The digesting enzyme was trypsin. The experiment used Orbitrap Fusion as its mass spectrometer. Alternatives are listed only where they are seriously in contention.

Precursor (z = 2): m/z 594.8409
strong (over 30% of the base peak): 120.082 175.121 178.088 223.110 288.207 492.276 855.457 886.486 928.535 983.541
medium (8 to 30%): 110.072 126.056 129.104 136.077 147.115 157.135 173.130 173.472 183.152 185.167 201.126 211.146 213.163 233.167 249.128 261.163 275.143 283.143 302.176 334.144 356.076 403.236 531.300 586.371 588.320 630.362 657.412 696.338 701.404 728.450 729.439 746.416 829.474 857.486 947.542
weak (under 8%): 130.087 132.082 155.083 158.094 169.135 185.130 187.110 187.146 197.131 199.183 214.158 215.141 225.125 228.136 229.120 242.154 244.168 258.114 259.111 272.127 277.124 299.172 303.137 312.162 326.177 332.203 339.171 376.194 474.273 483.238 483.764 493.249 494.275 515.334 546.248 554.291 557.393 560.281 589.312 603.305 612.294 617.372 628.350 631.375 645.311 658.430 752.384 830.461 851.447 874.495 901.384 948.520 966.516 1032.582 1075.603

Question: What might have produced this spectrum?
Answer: LFAEAAAVLQR
How sure: near certain, 99%

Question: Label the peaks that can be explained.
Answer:
  120.082 imm(F)
  158.094 y1-NH3
  175.121 y1
  233.167 a2
  242.154 int AAV
  261.163 b2
  272.127 int AEA
  332.203 b3
  515.334 y4
  586.371 y5
  657.412 y6
  728.450 y7
  857.486 y8
  928.535 y9
  1075.603 y10